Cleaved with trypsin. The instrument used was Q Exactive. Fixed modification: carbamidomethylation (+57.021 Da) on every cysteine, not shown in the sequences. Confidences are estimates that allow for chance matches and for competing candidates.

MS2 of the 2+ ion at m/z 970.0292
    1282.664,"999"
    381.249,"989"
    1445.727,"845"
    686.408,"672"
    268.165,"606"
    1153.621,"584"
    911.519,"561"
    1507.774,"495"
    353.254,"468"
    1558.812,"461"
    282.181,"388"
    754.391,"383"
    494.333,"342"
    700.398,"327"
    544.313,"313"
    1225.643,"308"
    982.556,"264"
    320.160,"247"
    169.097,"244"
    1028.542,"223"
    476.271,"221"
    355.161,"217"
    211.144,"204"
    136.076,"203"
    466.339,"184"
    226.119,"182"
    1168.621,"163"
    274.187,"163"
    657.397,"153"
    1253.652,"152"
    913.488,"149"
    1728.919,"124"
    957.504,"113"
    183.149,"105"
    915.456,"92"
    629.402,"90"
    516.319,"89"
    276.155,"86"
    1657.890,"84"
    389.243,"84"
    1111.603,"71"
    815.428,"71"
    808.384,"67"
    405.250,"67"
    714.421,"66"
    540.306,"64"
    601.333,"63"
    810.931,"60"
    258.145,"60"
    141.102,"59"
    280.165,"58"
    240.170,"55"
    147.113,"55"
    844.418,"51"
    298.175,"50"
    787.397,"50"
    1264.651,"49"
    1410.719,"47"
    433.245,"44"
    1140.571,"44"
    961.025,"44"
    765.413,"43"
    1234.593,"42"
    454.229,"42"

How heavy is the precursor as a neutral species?
1938.044 Da, obtained as 2 × (m/z − 1.00728).

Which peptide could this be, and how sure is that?
- IPAVLYGGGEAPQPLSLEK (0.99)

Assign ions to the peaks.
  136.08 imm(Y)
  141.10 internal PA-CO
  147.11 y1+
  169.10 internal PA
  183.15 a2+
  211.14 b2+
  226.12 internal PQ
  258.15 y2-H2O+
  268.17 internal PAV
  276.16 y2+
  280.17 internal PLS-H2O
  282.18 b3+
  298.18 internal PLS
  353.25 a4+
  355.16 internal GEAP
  381.25 b4+
  389.24 y3+
  433.25 internal VLYG
  466.34 a5+
  476.27 y4+
  494.33 b5+
  540.31 internal PLSLE
  544.31 internal PAVLY
  601.33 internal PAVLYG
  629.40 a6+
  657.40 b6+
  686.41 y6+
  714.42 b7+
  911.52 y8+
  913.49 y18++
  957.50 b10+
  961.03 p-H2O++
  982.56 y9+
  1028.54 b11+
  1111.60 y10+
  1168.62 y11+
  1225.64 y12+
  1253.65 b13+
  1264.65 y13-H2O+
  1282.66 y13+
  1445.73 y14+
  1558.81 y15+
  1657.89 y16+
  1728.92 y17+

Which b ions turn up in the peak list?
b2, b3, b4, b5, b6, b7, b10, b11 and b13.

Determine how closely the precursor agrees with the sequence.
Error -1.2 ppm vs. calculated m/z 970.0304.